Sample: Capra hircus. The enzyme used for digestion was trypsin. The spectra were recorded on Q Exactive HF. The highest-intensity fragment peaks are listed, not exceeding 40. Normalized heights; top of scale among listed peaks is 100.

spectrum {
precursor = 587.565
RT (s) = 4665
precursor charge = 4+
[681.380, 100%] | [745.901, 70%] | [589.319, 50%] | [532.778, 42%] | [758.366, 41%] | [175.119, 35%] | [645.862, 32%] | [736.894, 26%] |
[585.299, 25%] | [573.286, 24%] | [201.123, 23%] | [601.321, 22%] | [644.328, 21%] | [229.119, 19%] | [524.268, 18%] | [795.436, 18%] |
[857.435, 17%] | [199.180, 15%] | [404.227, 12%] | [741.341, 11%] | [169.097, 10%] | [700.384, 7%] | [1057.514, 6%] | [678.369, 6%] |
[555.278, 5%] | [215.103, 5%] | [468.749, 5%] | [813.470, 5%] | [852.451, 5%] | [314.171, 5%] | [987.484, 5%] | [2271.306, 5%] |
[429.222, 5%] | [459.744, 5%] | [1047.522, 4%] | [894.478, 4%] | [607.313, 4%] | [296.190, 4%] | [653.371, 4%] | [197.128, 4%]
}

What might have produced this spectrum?
- KSDLEANVEALIQETDFLRR | high

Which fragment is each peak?
- 175.119: y1
- 201.123: internal DL-CO
- 229.119: internal DL
- 296.190: y4++
- 314.171: internal LEA
- 404.227: y6++
- 429.222: b8++
- 459.744: y7-H2O++
- 468.749: y7++
- 524.268: y8-NH3++
- 532.778: y8++
- 555.278: b5-H2O
- 573.286: b5
- 589.319: y9++
- 644.328: b6
- 645.862: y10++
- 681.380: y11++
- 736.894: y12-H2O++
- 741.341: b7-NH3
- 745.901: y12++
- 758.366: b7
- 795.436: y13++
- 852.451: y14++
- 857.435: b8
- 1047.522: y8-NH3
- 1057.514: b10